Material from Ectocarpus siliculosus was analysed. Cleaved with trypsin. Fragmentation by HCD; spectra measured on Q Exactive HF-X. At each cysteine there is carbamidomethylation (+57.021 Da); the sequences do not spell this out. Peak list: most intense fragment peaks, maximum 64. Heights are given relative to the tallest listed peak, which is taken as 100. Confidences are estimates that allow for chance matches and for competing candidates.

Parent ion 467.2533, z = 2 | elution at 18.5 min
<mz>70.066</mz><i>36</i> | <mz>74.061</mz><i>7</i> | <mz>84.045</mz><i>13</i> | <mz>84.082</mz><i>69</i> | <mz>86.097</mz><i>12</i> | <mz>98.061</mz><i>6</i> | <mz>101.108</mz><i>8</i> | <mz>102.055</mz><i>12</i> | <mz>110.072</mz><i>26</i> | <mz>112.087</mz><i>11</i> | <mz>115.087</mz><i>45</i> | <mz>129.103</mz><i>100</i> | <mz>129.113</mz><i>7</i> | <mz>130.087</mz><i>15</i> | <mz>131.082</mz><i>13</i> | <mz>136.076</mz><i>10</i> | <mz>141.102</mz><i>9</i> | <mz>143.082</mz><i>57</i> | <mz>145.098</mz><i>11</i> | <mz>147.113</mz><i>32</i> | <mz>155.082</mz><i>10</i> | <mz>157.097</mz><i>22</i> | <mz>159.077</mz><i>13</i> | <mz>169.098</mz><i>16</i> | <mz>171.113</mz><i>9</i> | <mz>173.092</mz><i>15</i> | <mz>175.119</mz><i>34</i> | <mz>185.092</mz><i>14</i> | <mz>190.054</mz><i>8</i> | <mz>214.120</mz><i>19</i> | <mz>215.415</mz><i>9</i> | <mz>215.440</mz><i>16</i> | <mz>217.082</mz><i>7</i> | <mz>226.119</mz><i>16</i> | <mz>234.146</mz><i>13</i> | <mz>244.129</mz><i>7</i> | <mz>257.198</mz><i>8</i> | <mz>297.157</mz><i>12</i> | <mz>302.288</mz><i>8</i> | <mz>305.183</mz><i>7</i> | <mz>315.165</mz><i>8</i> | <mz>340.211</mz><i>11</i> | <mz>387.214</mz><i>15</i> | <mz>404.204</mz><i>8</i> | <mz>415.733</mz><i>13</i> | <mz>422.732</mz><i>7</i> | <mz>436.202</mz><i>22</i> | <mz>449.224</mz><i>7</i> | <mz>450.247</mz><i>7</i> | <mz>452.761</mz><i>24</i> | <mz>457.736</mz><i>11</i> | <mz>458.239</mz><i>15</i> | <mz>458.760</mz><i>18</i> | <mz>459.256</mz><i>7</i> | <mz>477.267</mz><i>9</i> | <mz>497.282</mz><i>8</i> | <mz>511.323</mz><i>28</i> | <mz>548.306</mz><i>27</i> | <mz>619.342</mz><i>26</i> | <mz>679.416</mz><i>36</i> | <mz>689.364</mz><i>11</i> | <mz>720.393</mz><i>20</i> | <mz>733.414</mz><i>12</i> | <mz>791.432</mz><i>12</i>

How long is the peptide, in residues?
It has 11 residues.

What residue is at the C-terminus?
It is lysine (K).

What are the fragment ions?
147.113 = y1; 234.146 = y2; 305.183 = y3; 477.267 = y5; 548.306 = y6; 619.342 = y7; 720.393 = y8; 791.432 = y9; 143.082 = b2; 214.120 = b3; 315.165 = b4; 129.103 = y1-H2O; 130.087 = y1-NH3; 459.256 = y5-H2O; 387.214 = y9-H2O 2+; 422.732 = y10-H2O 2+; 297.157 = b4-H2O; 115.087 = a2; 226.119 = int(AAT-H2O); 244.129 = int(AAT); 74.061 = immonium T; 84.082 = immonium K-NH3; 101.108 = immonium K

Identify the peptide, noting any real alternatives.
#1 AAATAATAASK (99%)

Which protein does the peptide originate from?
Uncharacterized protein (Esi_0163_0073, D7FM50), residues 126 to 136.

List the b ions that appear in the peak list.
b2, b3 and b4.

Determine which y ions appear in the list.
y1, y2, y3, y5, y6, y7, y8 and y9.